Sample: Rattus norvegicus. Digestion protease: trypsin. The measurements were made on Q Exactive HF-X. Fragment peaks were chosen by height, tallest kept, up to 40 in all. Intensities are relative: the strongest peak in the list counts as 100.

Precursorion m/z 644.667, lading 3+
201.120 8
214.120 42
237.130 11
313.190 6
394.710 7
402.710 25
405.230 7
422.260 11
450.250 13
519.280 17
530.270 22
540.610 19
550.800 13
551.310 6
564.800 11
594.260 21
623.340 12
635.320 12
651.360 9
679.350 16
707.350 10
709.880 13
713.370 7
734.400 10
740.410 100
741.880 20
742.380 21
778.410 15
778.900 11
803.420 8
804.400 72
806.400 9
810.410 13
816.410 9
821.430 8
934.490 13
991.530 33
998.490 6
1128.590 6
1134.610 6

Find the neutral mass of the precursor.
Subtract 1.00728 from the m/z and multiply the result by 3: 1930.979 Da.

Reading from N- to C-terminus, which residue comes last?
It is arginine (R).

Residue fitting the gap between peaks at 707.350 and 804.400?
The separation is 97.050, consistent with proline (P) at residue mass 97.053.

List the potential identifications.
VNVHGGAVSLGHPIGM(ox)SGAR
Certainty: very high

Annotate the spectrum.
214.120 = b(2), 313.190 = b(3), 402.710 = y(8) 2+, 450.250 = b(4), 530.270 = y(6)-CH4SO, 540.610 = y(17) 3+, 564.800 = b(12) 2+, 594.260 = y(6), 623.340 = prec-CH4SO 3+, 635.320 = b(7), 707.350 = y(7), 709.880 = y(16)-CH4SO 2+, 713.370 = y(15) 2+, 734.400 = b(8), 740.410 = y(8)-CH4SO, 741.880 = y(16) 2+, 742.380 = y(16) 2+ iso1, 778.410 = y(17)-CH4SO 2+, 803.420 = b(9)-H2O, 804.400 = y(8), 806.400 = b(17)-H2O 2+, 810.410 = y(17) 2+, 821.430 = b(9), 934.490 = y(10)-CH4SO, 991.530 = b(11), 998.490 = y(10), 1128.590 = b(12), 1134.610 = y(12)-CH4SO